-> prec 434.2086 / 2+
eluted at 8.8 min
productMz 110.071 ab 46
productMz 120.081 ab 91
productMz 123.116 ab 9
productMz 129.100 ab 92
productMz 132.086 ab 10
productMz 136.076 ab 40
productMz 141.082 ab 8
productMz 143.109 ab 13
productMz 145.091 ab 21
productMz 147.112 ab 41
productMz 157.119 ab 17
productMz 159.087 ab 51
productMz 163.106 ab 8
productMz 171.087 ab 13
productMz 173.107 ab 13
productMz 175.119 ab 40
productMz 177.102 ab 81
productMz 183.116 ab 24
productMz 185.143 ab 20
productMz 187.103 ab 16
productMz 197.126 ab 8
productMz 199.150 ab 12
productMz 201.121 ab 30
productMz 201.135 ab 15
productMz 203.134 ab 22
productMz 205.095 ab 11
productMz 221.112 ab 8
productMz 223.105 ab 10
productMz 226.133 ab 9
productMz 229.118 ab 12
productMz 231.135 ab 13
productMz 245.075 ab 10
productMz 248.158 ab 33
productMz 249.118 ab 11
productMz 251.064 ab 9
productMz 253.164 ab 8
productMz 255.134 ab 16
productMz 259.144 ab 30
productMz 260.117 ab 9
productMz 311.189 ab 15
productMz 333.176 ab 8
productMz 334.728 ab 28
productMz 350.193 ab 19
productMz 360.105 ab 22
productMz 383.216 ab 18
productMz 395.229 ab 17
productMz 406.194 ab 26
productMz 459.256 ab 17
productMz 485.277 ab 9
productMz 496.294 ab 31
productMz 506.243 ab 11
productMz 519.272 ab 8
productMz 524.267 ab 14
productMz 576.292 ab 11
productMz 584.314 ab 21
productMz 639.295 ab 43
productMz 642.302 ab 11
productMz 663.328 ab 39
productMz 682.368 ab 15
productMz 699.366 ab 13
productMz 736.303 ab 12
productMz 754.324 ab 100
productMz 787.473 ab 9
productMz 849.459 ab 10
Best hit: LDDEFTK (prob. 0.99)
Modifications: none; Precursor error: +0.6 ppm; Backbone bonds with an ion: 6 of 6; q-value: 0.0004; Observed mass: 866.403 Da; Residues the ladder does not order: none
Identified fragments: y1+ +K 147.112 | y2+ +T 248.158 | y3+ +F 395.229 | y4+ +E 524.267 | y5+ +D 639.295 | y6+ +D 754.324 | b2+ +LD 229.118 | y1-H2O+ 129.100 | y2-NH3+ 231.135 | y6-H2O+ 736.303 | a2+ 201.121 | internal DDE 360.105 | Imm-F 120.081

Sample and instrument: Proteins were digested with trypsin.